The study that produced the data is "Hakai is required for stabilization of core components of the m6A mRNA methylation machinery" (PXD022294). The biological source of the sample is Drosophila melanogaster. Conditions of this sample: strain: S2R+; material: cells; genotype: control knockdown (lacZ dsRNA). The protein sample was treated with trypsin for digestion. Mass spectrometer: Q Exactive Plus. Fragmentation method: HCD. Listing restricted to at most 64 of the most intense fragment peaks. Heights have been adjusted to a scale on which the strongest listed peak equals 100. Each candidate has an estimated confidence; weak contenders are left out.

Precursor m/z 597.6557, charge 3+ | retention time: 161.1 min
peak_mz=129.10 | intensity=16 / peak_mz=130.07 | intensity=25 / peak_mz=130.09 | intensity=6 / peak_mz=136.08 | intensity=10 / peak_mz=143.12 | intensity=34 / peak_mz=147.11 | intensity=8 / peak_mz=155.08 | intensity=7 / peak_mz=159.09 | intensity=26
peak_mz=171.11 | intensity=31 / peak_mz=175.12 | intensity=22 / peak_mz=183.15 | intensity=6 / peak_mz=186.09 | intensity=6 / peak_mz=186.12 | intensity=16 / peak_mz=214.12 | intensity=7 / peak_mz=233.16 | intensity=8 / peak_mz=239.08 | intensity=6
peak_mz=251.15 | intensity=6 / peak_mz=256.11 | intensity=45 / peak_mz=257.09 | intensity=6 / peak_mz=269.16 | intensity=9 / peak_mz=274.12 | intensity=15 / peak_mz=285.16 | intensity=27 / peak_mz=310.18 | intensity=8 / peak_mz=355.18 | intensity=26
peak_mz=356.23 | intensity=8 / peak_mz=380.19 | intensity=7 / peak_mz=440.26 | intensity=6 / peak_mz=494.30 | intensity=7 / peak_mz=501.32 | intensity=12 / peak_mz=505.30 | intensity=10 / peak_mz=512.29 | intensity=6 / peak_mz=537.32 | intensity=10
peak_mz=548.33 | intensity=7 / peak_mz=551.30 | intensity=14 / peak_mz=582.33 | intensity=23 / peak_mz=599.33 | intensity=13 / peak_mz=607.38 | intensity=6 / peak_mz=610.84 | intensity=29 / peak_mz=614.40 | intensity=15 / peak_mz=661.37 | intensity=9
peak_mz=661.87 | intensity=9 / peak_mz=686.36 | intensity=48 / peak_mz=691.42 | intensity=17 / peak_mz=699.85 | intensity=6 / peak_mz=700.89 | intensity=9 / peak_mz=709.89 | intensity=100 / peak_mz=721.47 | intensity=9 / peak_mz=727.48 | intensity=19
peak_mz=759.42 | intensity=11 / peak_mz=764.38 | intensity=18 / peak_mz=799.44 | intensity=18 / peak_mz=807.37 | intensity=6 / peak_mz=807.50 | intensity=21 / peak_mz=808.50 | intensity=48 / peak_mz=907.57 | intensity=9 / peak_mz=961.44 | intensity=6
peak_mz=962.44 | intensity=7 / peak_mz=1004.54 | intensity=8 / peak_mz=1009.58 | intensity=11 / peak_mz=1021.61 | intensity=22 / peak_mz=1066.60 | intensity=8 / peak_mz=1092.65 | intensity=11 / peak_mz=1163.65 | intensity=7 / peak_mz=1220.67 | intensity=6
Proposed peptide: WSVPTGPGPLISSSIHR 99%
PTMs: none
Theoretical neutral mass: 1789.9475 Da
Precursor error: -1.3 ppm
Matched intensity: 48%
Cleavages seen: 12 of 16
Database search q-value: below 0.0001
Source protein: Eukaryotic translation initiation factor 2-alpha kinase (PEK, Q9NIV1)
Protein's organism: Drosophila melanogaster
Observed mass: 1789.945 Da
Residues whose order the peaks leave open: W1-S2, P9-L10, S14-H16
Ions assigned: 709.89 y14^2, 686.36 y6, 256.11 b2-18, 610.84 y12^2, 159.09 immonium W, 355.18 b3-18, 582.33 y11^2, 175.12 y1, 799.44 y7, 764.38 b8-18, 274.12 b2, 599.33 y5, 1009.58 y9, 759.42 y15^2, 505.30 y9^2, 700.89 y14-18^2, 661.87 y13^2 isotope, 661.37 y13^2, 1066.60 y10, 1163.65 y11, 155.08 int GP, 1220.67 y12, 512.29 y4
Probably mixed in: LHEPESNPGVILNVLR/3 at m/z 596.33, with 251.15 b2, 380.19 b3, 501.32 y4, 614.40 y5, 727.48 y6, 807.37 b7, 961.44 b9